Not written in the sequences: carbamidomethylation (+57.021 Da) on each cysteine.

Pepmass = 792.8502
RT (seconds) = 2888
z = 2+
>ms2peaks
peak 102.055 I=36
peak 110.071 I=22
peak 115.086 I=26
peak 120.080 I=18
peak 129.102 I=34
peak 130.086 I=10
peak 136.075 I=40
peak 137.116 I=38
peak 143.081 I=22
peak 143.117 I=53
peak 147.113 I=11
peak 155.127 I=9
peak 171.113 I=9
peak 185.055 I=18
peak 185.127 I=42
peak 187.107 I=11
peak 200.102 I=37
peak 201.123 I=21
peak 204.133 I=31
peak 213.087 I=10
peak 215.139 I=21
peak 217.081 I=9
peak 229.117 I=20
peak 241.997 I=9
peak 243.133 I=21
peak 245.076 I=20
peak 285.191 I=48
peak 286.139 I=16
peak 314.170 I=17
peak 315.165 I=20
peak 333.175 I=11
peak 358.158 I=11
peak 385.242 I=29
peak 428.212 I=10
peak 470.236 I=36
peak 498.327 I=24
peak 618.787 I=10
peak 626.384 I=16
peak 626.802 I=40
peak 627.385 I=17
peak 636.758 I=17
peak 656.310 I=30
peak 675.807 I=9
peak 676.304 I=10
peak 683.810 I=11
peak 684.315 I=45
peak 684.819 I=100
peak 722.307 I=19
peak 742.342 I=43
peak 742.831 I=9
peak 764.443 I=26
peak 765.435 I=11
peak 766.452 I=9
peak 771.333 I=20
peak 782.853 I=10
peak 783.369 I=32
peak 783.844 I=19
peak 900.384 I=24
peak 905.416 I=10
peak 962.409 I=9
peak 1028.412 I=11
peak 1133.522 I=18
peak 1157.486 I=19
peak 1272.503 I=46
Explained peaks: 1272.503 y10; 200.102 b3; 470.236 y4; 102.055 imm. E; 129.102 y1-18; 204.133 y2; 656.310 y5; 115.086 a2; 900.384 y7; 110.071 imm. H; 143.081 b2; 315.165 y3-18; 771.333 y6; 783.844 precursor-18(2+); 1157.486 y9; 636.758 y10(2+); 286.139 GID internal; 358.158 IDE internal; 147.113 y1; 187.107 y2-17; 333.175 y3; 428.212 b5; 130.086 y1-17
Potential peptides:
1. AAGIDEQEN(+0.98)WHEGK [0.99]
PTMs: deamidation on N9
Molecular formula: C67H97N19O26
Theoretical neutral mass: 1583.6852 Da
Share of listed intensity explained: 36%
From protein: Cytosol aminopeptidase (LAP3, P28838)
Location: 105-118
Organism: Homo sapiens
Neutral mass: 1583.686 Da

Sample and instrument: The sample material stems from Homo sapiens. The sample: material: formalin-fixed paraffin-embedded tumor tissue; clinical group: diffuse large B-cell lymphoma; mixed: patient tumor and super-SILAC cell line standard; extract: tryptic peptides, strong anion exchange fractionation. Digest: trypsin. The technique used to fragment the peptides was HCD.